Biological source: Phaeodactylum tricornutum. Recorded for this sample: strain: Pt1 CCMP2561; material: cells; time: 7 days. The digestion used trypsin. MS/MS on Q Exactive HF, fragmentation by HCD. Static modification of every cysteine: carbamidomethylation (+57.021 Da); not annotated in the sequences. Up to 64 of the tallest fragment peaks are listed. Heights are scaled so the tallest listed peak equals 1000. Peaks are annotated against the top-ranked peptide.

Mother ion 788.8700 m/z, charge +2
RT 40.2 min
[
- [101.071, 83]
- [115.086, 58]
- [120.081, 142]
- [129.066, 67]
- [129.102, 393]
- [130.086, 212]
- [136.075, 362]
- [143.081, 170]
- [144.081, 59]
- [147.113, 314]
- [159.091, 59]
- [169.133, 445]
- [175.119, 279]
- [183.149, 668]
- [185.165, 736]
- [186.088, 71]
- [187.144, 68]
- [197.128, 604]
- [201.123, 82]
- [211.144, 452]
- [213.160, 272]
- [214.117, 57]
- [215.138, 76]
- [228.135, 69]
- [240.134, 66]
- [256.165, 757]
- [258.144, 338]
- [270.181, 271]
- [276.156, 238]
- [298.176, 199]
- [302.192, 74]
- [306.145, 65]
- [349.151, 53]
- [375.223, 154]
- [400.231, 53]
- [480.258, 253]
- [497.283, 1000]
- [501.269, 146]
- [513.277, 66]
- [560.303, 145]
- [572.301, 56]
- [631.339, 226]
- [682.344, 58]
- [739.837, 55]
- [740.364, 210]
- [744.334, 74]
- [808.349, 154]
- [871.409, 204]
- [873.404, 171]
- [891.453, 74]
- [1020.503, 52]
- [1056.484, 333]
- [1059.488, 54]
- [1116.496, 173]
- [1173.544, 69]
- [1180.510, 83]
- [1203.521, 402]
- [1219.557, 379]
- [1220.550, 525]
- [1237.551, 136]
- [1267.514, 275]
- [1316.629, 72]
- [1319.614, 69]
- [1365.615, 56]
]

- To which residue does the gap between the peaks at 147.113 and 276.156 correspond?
  Here the gap is 129.043, a match for glutamate (E) with its residue mass of 129.043.

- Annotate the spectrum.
  y1-H2O	129.102
y1-NH3	130.086
y1	147.113
W immonium	159.091
a2	169.133
b2	197.128
y2-H2O	258.144
y2	276.156
internal-PIS	298.176
y3	375.223
y5-CH4SO	572.301
y7	808.349
y10-CH4SO	1116.496
y11-CH4SO	1203.521
y11	1267.514

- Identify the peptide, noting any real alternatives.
  VPISGWEGDNM[Oxidation]VEK (confidence 99%)

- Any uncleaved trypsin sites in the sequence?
  No missed sites.